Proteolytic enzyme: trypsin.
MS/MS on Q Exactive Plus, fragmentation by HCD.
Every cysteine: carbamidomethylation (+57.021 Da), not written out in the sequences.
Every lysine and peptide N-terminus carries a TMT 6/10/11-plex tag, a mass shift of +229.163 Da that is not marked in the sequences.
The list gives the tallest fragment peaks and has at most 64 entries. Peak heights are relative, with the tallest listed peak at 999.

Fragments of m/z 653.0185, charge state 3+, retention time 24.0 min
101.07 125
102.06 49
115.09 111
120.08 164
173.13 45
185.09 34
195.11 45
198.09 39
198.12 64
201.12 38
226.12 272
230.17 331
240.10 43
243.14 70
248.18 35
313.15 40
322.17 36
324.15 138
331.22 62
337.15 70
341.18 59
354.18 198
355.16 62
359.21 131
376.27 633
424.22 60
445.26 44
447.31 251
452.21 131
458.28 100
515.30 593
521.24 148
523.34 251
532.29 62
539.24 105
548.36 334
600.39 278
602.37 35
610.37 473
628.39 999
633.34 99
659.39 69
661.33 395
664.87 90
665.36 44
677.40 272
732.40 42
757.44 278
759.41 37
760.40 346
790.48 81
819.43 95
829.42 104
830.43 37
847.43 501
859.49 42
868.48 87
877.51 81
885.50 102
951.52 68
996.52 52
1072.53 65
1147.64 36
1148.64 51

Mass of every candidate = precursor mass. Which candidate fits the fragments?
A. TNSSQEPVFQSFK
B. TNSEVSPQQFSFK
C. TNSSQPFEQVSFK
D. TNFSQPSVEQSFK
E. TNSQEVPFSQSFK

Choice B (TNSEVSPQQFSFK).

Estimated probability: 99%
Explained peaks: y1 = 376.27 | b6 = 847.43 | y3 = 610.37 | b4 = 661.33 | b5 = 760.40 | whole tag = 230.17 | y4 = 757.44 | y2 = 523.34 | int(PQQ) = 354.18 | F immonium = 120.08 | Q immonium = 101.07 | b6-H2O = 829.42 | y5 = 885.50 | a4 = 633.34 | a6 = 819.43 | y5-NH3 = 868.48 | b1 = 331.22 | b3 = 532.29 | E immonium = 102.06 | b2 = 445.26 | int(SPQ) = 313.15